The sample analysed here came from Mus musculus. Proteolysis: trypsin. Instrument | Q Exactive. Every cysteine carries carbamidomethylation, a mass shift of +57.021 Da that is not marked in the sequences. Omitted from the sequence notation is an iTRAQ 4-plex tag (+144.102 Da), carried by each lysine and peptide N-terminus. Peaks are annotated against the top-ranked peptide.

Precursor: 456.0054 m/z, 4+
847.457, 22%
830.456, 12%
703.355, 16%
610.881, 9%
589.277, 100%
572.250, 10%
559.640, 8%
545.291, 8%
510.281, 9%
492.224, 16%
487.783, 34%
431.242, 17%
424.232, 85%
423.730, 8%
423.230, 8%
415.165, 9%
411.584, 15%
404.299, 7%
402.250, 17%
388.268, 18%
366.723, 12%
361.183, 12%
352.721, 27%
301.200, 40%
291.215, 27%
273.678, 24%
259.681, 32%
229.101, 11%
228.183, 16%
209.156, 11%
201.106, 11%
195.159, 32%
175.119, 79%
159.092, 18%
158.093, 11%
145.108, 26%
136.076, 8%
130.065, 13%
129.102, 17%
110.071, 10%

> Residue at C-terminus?
Arginine, symbol R.

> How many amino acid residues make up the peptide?
It contains 11 residues.

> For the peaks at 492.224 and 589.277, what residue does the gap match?
The residue matching the gap of 97.053 is proline (P), residue mass 97.053.

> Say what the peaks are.
whole tag: 145.108
y1-NH3: 158.093
immonium W: 159.092
y1: 175.119
PM-CO internal: 201.106
b1++: 209.156
PM internal: 229.101
b2++: 273.678
y3: 361.183
b6+++: 411.584
PMAD internal: 415.165
b4++: 424.232
y6++: 431.242
y7++: 487.783
y4: 492.224
y8++: 545.291
y5-NH3: 572.250
y5: 589.277
b4: 847.457

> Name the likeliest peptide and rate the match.
KEWDLKPMADR (99%)

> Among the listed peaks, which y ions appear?
y1, y3, y4, y5, y6, y7 and y8.

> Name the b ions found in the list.
b1, b2, b4 and b6.

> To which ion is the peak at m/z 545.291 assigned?
What appears at m/z 545.291 is y8++, namely the last 8 residues (DLKPMADR), charge 2+.